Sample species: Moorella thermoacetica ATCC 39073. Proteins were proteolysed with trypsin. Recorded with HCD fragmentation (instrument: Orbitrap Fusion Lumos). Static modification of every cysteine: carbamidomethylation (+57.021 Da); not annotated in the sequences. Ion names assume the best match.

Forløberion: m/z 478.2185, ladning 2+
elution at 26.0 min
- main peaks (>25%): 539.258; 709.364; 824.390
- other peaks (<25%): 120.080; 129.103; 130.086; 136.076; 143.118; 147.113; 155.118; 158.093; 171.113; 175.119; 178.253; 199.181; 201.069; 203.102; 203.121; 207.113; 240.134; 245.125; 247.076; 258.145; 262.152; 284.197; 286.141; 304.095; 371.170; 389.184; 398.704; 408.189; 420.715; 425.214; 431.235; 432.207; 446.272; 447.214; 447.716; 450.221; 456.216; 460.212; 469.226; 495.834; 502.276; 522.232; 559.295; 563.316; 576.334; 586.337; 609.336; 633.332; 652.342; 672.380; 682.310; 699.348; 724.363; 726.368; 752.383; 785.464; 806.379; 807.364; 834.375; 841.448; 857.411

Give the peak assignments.
  824.39 y7
  539.26 y4
  709.36 y6
  807.36 y7-NH3
  175.12 y1
  425.21 y3
  652.34 y5
  171.11 int(GI)
  143.12 int(GI-CO)
  806.38 y7-H2O
  136.08 Imm-Y
  262.15 y2
  522.23 y4-NH3
  247.08 b2
  304.10 b3
  286.14 int(N(deam)GI)
  158.09 y1-NH3
  245.13 y2-NH3
  408.19 y3-NH3

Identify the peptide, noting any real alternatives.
{"MN(deam)GINYSR": 0.99}

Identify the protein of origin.
Large ribosomal subunit protein bL20 (rplT, Q2RHN2), residues 71 to 78.